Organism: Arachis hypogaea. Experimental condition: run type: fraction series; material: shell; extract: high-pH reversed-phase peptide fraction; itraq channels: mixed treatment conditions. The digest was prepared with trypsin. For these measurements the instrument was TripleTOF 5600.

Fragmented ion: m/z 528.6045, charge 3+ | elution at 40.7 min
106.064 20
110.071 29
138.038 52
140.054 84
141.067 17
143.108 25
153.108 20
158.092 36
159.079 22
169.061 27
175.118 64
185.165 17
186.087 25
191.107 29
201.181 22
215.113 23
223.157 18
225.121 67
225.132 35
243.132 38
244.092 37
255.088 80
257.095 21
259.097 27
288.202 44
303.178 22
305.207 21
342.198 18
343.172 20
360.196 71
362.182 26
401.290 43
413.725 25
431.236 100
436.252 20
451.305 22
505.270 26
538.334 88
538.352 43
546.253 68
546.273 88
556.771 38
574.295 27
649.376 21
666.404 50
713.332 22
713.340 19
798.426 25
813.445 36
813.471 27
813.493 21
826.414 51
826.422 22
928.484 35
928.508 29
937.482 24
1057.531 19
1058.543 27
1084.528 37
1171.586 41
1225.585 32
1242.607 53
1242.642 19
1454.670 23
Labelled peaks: 175.118 = y1; 288.202 = y2; 401.290 = y3; 538.352 = y4; 666.404 = y5; 813.471 = y6; 928.508 = y7; 1057.531 = y8; 1171.586 = y9; 1242.607 = y10; 243.132 = b2; 342.198 = b3; 158.092 = y1-NH3; 649.376 = y5-NH3; 1225.585 = y10-NH3; 225.121 = b2-H2O; 110.071 = imm. H
Best candidate: (ac)-SLVANEDFQHILR
Estimated probability: 0.99
Modified residues: acetylation on the N-terminus
Chemical formula: C70H110N20O22
Calculated mass: 1582.8104 Da
Error: -11.8 ppm
Matched intensity: 29%
Cleavages seen: 11 of 12
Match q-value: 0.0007
Precursor neutral mass: 1582.792 Da
Order not fixed by the main ion series: S1-L2